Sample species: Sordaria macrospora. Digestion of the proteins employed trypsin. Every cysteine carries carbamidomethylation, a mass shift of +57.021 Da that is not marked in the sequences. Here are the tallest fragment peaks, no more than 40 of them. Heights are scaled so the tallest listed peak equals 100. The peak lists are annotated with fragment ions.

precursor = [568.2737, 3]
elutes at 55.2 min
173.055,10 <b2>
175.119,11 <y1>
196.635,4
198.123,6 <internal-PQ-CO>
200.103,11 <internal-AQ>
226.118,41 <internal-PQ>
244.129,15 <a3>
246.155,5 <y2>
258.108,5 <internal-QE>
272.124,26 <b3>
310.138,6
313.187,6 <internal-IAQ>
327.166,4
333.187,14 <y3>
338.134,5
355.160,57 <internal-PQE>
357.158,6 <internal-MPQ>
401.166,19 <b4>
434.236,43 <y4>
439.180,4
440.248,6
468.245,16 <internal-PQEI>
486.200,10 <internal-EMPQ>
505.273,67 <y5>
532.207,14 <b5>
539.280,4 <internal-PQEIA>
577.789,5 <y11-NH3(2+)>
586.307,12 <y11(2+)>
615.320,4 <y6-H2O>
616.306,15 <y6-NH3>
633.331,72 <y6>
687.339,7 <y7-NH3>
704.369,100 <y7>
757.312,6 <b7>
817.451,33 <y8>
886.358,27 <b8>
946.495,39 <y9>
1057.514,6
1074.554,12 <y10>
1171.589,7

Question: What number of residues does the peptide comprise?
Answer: 16 residues.

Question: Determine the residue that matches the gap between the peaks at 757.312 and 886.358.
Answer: Between the peaks lies a gap of 129.046, matching glutamate (E), for which the residue mass is 129.043.

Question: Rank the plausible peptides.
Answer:
1) DGVEMPQEIAQATSAR	almost certain

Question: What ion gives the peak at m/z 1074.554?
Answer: The signal at m/z 1074.554 is annotated y10: the last 10 residues (QEIAQATSAR), charge 1+.

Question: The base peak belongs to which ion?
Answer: The ion observed at m/z 704.369 is y7. It represents the last 7 residues (AQATSAR), charge 1+.

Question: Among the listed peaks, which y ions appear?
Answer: y1, y2, y3, y4, y5, y6, y7, y8, y9, y10 and y11.